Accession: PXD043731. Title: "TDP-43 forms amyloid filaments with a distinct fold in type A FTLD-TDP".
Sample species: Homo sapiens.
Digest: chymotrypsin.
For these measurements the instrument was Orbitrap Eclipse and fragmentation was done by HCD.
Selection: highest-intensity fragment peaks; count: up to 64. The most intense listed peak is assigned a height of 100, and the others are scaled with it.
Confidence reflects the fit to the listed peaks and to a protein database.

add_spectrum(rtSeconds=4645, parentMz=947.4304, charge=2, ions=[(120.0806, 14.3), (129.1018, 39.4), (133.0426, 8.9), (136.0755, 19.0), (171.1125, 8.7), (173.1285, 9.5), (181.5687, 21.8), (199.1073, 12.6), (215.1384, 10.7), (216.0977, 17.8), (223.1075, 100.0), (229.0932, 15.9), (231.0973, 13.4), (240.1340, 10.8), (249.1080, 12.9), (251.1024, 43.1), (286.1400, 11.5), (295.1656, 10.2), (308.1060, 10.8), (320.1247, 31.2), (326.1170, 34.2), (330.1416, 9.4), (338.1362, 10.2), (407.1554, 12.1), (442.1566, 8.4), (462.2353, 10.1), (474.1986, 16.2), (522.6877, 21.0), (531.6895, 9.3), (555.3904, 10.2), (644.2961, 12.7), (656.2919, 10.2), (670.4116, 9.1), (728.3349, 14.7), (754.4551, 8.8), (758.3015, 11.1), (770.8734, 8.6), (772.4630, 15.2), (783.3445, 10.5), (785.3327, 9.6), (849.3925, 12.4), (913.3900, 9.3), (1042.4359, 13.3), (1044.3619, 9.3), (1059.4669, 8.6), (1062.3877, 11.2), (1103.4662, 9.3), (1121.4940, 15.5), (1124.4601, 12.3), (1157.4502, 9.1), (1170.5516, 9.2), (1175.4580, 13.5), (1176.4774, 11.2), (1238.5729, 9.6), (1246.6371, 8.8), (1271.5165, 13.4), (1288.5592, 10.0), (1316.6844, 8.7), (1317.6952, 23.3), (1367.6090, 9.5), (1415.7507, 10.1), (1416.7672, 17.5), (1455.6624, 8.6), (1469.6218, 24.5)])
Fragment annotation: 326.12: y(2) +C[Carbamidomethyl]F, 1238.57: y(10), 1367.61: y(11) +E, 656.29: b(6), 785.33: b(7) +E, 913.39: b(8) +Q, 1042.44: b(9) +E, 1455.66: b(13), 728.33: b(13)++, 308.11: y(2)-H2O, 120.08: immonium F, 133.04: immonium C(cam)
Peptide: [Gln->pyro-Glu]-QSAEKEEQEKLGDIC[Carbamidomethyl]F
Estimated probability: 90%
PTMs: cyclisation to pyroglutamate on the N-terminus and carbamidomethylation on C15 | Chemical formula: C80H124N20O31S | Calculated monoisotopic mass: 1892.8462 Da | Matched intensity: 16% | Cleavages seen: 7 of 15 | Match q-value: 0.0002 | Protein: Synaptotagmin-1 (SYT1, P21579) | Location: 264-279 | Precursor neutral mass: 1892.846 Da